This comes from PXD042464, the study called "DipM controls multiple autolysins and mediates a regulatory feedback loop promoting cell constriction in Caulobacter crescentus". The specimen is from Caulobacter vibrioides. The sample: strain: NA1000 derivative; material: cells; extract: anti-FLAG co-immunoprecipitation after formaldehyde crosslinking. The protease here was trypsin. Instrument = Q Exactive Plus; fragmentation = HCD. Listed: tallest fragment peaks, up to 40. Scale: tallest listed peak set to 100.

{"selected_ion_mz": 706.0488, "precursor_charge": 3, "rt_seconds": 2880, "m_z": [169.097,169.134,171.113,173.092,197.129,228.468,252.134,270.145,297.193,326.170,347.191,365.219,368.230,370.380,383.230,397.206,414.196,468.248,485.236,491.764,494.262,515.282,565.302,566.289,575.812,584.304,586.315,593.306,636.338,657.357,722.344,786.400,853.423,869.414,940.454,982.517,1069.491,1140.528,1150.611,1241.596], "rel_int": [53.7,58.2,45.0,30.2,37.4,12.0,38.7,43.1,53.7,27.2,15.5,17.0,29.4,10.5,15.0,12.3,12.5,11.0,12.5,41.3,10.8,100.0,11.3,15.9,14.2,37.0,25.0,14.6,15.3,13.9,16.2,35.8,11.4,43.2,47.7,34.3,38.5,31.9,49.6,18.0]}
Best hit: GLGDAAVPATIPAPVEAAPAKAE, almost certain, 99%
Modifications: none
Chemical formula: C94H154N24O31
Precursor error: +1.6 ppm
Explained intensity: 61%
Precursor neutral mass: 2115.125 Da
Termini: one end was not made by the enzyme
What each peak is: y3 (347.191) | y5 (515.282) | y6 (586.315) | y7 (657.357) | y8 (786.400) | y10 (982.517) | y10^2 (491.764) | y12 (1150.611) | y12^2 (575.812) | b2 (171.113) | b5 (414.196) | b6 (485.236) | b7 (584.304) | b7-H2O (566.289) | PAT-H2O internal (252.134) | PAT internal (270.145) | PAK internal (297.193) | PVE internal (326.170) | PAPV internal (365.219) | APAK internal (368.230) | PATI internal (383.230) | APVE internal (397.206) | PVEAA internal (468.248) | PAPVE internal (494.262)